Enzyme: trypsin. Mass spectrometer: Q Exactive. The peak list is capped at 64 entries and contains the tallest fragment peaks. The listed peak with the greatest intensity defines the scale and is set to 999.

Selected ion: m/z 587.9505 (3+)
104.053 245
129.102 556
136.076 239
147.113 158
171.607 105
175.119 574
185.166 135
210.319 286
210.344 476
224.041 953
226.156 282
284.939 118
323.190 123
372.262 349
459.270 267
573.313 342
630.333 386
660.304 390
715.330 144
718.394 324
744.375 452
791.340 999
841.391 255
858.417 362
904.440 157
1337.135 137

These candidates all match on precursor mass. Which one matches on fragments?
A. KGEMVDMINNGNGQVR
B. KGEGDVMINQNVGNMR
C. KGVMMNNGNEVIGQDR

KGEMVDMINNGNGQVR, labeled A. Count of matched b and y ions: 9 for A, 1 for B and 1 for C.

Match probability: 99%
Peak identities:
immonium M: 104.053
y1: 175.119
y4: 459.270
y5: 573.313
y6: 630.333
b6: 660.304
y13-H2O^2: 715.330
y7: 744.375
b7: 791.340
y8-NH3: 841.391
y8: 858.417
b8: 904.440